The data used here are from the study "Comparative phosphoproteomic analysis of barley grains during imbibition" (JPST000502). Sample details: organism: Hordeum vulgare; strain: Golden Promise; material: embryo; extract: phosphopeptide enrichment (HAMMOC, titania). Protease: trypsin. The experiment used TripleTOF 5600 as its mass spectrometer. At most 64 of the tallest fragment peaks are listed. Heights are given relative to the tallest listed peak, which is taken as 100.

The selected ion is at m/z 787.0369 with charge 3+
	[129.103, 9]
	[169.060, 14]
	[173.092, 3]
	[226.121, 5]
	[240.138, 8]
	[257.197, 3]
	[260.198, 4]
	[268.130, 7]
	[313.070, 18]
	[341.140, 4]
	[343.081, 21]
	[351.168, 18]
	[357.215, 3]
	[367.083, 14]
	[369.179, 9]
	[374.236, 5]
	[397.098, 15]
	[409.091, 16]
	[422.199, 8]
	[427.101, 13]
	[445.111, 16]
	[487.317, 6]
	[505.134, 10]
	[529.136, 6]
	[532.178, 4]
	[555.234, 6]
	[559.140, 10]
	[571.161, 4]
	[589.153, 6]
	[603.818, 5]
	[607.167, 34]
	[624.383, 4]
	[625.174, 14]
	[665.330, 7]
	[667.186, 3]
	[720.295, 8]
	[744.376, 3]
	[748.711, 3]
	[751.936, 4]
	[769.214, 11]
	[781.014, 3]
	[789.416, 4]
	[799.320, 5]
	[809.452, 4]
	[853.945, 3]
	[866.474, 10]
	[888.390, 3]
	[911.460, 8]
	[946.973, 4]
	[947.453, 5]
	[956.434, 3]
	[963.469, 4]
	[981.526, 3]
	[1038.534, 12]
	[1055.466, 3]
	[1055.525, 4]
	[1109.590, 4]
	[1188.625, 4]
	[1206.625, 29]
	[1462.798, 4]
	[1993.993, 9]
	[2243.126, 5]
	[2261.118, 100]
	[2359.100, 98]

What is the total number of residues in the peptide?
Number of residues: 23.

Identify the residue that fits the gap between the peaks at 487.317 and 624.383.
The difference is 137.066, which corresponds to histidine (H), residue mass 137.059.

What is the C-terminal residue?
It is lysine (K).

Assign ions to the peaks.
y1-H2O = 129.103, b2-H3PO4 = 169.060, internal PAG = 226.121, y2 = 260.198, b3-H3PO4 = 268.130, y3-NH3 = 357.215, b4-H3PO4 = 369.179, y3 = 374.236, y4 = 487.317, b6-H3PO4 = 555.234, y13^2+ = 603.818, y5 = 624.383, y16^2+ = 789.416, b8-H3PO4 = 799.320, y8 = 809.452, y17^2+ = 853.945, y9 = 866.474, y18^2+ = 911.460, y19^2+ = 946.973, y10 = 981.526, y11 = 1038.534, y12 = 1109.590, y13-H2O = 1188.625, y13 = 1206.625, y15 = 1462.798, y20 = 1993.993, p = 2359.100

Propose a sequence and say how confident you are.
- (+42.01)-S(+79.97)GVTADEDKKPAGDGGGAHINLK 98%

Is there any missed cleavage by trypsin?
1; cleavage was missed after K9.

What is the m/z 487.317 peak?
m/z 487.317 represents y4, namely the last 4 residues (INLK), charge 1+.